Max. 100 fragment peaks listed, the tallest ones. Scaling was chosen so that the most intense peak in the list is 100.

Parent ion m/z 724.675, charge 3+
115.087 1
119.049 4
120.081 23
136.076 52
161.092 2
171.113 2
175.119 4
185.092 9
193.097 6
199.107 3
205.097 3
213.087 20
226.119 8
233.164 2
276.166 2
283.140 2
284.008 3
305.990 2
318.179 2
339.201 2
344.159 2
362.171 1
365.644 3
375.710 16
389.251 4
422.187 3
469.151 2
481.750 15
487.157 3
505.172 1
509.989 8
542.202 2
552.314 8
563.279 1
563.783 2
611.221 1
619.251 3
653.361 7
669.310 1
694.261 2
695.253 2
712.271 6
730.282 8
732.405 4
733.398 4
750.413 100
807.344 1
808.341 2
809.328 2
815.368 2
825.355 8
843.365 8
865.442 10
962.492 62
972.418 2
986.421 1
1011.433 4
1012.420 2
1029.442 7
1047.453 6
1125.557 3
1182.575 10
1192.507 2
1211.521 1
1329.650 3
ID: [+42.0106]-SC[+57.0215]TGGPQLFGYPDPTYLTR (confidence 99%)
Mods: acetylation on the N-terminus and carbamidomethylation on C2 | Source protein: Probable E3 ubiquitin-protein ligase DTX3 (DTX3, Q8N9I9) | Residues: 316-334 | Protein's organism: Homo sapiens | Measured neutral mass: 2171.003 Da
Peak labels: 120.081: Imm-F | 136.076: Imm-Y | 171.113: internal-PT-CO | 175.119: y1 | 185.092: internal-PD-CO | 199.107: internal-PT | 205.097: internal-FG | 213.087: internal-PD | 226.119: internal-PQ | 276.166: y2 | 283.140: internal-GPQ | 318.179: y5-H2O++ | 339.201: internal-PQL | 344.159: internal-PTY-H2O | 362.171: internal-PTY | 375.710: y6++ | 389.251: y3 | 481.750: y8++ | 487.157: b5-H2O | 505.172: b5 | 552.314: y4 | 563.279: y9++ | 653.361: y5 | 712.271: b7-H2O | 730.282: b7 | 732.405: y6-H2O | 750.413: y6 | 815.368: a8 | 825.355: b8-H2O | 843.365: b8 | 865.442: y7 | 962.492: y8 | 972.418: b9-H2O | 1029.442: b10-H2O | 1047.453: b10 | 1125.557: y9 | 1182.575: y10 | 1192.507: b11-H2O | 1329.650: y11

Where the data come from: The sample is from Homo sapiens. Note that fragmentation was by HCD.